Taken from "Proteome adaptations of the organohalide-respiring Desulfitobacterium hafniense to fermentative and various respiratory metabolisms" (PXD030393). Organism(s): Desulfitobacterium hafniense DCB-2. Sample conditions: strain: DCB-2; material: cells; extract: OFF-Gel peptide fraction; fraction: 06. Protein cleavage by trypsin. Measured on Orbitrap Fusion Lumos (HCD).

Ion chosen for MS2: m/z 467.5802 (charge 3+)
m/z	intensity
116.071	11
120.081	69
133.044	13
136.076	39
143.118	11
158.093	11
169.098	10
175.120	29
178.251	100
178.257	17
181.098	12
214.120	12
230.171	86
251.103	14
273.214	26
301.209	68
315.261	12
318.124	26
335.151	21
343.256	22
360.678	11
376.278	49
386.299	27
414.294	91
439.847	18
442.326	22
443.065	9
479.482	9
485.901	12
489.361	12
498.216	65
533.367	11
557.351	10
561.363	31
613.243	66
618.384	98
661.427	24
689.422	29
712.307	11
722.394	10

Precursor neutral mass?
1399.719 Da, obtained as 3 × (m/z − 1.00728).

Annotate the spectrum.
175.120 [y1+ +R], 335.151 [y2+ +C(cam)], 498.216 [y3+ +Y], 613.243 [y4+ +D], 712.307 [y5+ +V], 301.209 [b1+ +(tmt)-A], 414.294 [b2+ +I], 561.363 [b3+ +F], 618.384 [b4+ +G], 689.422 [b5+ +A], 158.093 [y1-NH3+], 318.124 [y2-NH3+], 273.214 [a1+], 386.299 [a2+], 533.367 [a3+], 661.427 [a5+], 120.081 [imm(F)], 133.044 [imm(C(cam))], 136.076 [imm(Y)], 230.171 [cleaved tag]

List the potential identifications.
(tmt)-AIFGAVDYC(cam)R
Match probability: 99%

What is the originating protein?
Citryl-CoA lyase (Dhaf_3086, B8G048), residues 150 to 159.

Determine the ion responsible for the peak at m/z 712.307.
m/z 712.307: y5+, the last 5 residues (VDYCR), charge 1+.

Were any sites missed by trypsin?
Count: 0.

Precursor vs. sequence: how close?
The mass error is +4.7 ppm, as the calculated m/z is 467.5780.